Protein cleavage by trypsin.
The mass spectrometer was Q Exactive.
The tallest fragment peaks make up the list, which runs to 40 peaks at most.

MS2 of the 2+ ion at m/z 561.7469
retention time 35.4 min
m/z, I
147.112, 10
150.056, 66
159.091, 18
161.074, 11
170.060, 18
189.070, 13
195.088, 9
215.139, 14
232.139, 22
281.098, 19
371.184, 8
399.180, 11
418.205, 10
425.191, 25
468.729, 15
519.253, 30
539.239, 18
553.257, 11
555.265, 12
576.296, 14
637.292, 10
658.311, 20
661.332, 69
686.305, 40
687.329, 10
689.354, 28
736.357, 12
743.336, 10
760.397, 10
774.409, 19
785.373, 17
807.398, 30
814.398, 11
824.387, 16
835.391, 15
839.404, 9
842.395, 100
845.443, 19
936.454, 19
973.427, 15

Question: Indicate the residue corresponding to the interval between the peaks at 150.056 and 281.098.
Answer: Subtraction gives 131.042, which matches the residue mass of methionine (M) (131.040).

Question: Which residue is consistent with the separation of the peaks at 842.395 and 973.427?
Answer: Observed difference: 131.032. Matching residue: methionine (M). Residue mass: 131.040.

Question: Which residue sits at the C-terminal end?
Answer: Methionine, M.

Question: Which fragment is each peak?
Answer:
| m/z | ion |
|---|---|
| 150.06 | y1 |
| 159.09 | immonium W |
| 281.10 | y2 |
| 399.18 | internal-HGGF |
| 425.19 | b3 |
| 539.24 | b5 |
| 658.31 | a6 |
| 686.31 | b6 |
| 785.37 | b7 |
| 814.40 | a8 |
| 824.39 | b8-H2O |
| 842.40 | b8 |
| 973.43 | b9 |

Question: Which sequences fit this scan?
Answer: TWHGGFVGMM 99%

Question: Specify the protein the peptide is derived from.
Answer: Protein TPLATE (TPLATE, F4J8D3), residues 997 to 1006 (shared; other genes: 1).